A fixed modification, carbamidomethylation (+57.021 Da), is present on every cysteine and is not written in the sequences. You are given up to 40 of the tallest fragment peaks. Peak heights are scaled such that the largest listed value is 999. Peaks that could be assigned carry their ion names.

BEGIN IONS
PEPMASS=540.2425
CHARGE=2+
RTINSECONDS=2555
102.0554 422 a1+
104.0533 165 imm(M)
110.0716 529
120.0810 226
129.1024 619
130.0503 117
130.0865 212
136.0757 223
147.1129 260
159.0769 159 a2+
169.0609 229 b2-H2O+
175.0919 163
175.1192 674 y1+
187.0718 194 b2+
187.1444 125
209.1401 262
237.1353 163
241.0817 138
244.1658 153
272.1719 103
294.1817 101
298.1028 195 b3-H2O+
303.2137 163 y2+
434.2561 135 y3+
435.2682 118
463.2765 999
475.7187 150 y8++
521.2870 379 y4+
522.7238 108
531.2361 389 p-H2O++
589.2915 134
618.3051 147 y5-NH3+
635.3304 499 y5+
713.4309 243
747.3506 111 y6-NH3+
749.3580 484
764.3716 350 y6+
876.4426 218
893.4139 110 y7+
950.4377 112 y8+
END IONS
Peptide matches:
1. EGEENSMKR: 99%
Explained intensity: 45% | Bonds covered: 8 of 8 | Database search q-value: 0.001 | Protein match: Uncharacterized protein (DPMN_148574, A0A9D4FC52) | Observed mass: 1078.470 Da | Termini: one end was not made by the enzyme | Residues whose order the peaks leave open: none

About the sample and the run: organism=Dreissena rostriformis bugensis. Experimental condition: material: digestive gland. Proteolysis was carried out with trypsin. Measurements were performed with Q Exactive HF-X as the instrument.